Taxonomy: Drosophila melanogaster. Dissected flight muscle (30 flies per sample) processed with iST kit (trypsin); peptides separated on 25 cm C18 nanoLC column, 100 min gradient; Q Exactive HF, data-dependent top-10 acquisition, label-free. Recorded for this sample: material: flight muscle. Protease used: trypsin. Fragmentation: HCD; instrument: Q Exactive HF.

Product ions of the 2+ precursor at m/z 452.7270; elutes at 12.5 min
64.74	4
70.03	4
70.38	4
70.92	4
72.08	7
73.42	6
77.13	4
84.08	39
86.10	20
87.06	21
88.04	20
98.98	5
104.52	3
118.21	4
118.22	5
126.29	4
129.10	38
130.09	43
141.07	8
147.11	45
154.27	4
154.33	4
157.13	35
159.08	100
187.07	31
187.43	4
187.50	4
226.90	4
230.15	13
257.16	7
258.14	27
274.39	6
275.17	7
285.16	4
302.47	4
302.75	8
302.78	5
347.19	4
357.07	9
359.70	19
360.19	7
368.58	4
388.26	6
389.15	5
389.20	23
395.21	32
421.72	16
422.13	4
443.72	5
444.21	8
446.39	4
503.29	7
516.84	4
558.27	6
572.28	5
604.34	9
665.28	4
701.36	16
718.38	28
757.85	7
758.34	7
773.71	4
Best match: DANTRAEK - 99%
Mods: none
Cleavages seen: 6 of 7
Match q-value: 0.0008
Peak assignments:
64.74	4 = ?
70.03	4 = ?
70.38	4 = ?
70.92	4 = ?
72.08	7 = ?
73.42	6 = ?
77.13	4 = ?
84.08	39 = K-NH3 immonium
86.10	20 = ?
87.06	21 = N immonium
88.04	20 = a1
98.98	5 = ?
104.52	3 = ?
118.21	4 = ?
118.22	5 = ?
126.29	4 = ?
129.10	38 = y1-H2O
130.09	43 = y1-NH3
141.07	8 = ?
147.11	45 = y1
154.27	4 = ?
154.33	4 = ?
157.13	35 = ?
159.08	100 = a2
187.07	31 = b2
187.43	4 = ?
187.50	4 = ?
226.90	4 = ?
230.15	13 = ?
257.16	7 = ?
258.14	27 = y2-H2O
274.39	6 = ?
275.17	7 = ?
285.16	4 = ?
302.47	4 = ?
302.75	8 = ?
302.78	5 = ?
347.19	4 = y3
357.07	9 = ?
359.70	19 = y6++
360.19	7 = ?
368.58	4 = ?
388.26	6 = ?
389.15	5 = ?
389.20	23 = ?
395.21	32 = y7++
421.72	16 = ?
422.13	4 = ?
443.72	5 = precursor-H2O++
444.21	8 = precursor-NH3++
446.39	4 = ?
503.29	7 = y4
516.84	4 = ?
558.27	6 = b5
572.28	5 = ?
604.34	9 = y5
665.28	4 = ?
701.36	16 = y6-NH3
718.38	28 = y6
757.85	7 = ?
758.34	7 = b7
773.71	4 = ?